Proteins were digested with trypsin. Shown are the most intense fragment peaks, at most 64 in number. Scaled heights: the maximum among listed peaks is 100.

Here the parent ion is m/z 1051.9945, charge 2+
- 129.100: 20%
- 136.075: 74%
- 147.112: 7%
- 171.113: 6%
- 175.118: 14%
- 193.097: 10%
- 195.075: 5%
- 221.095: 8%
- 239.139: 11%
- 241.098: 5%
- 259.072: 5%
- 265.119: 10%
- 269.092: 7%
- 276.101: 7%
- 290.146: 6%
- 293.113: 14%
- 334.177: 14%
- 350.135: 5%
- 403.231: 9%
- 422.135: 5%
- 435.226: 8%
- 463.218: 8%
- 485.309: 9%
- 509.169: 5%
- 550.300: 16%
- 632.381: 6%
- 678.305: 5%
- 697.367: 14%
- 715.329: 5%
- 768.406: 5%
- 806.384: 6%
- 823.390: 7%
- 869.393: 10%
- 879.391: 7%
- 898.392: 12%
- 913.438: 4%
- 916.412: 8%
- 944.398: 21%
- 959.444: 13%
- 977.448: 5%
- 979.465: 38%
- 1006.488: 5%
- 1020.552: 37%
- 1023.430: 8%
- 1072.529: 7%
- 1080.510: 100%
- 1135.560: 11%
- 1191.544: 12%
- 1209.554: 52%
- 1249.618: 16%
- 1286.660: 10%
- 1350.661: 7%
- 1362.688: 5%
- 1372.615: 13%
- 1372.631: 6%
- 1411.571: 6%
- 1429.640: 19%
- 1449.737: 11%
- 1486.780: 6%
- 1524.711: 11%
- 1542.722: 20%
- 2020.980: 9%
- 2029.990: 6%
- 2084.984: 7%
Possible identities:
1) QM(+15.99)YSQSINDPSGFFGPLAK (confidence 0.99)
PTMs: oxidation on M2; Formula: C94H139N23O30S; Calculated mass: 2101.9779 Da; Precursor mass error: -1.6 ppm; Measured neutral mass: 2101.974 Da; Order not fixed by the main ion series: Q1-M2, Y3-Q5, P10-F13, G15-A18
What each peak is: 136.075 Imm-Y | 147.112 y1 | 259.072 b2-NH3 | 276.101 b2 | 422.135 b3-NH3 | 485.309 y5 | 509.169 b4-NH3 | 632.381 y6 | 979.465 y18-NH3++ | 1020.552 y10 | 1135.560 y11 | 1249.618 y12 | 1362.688 y13 | 1449.737 y14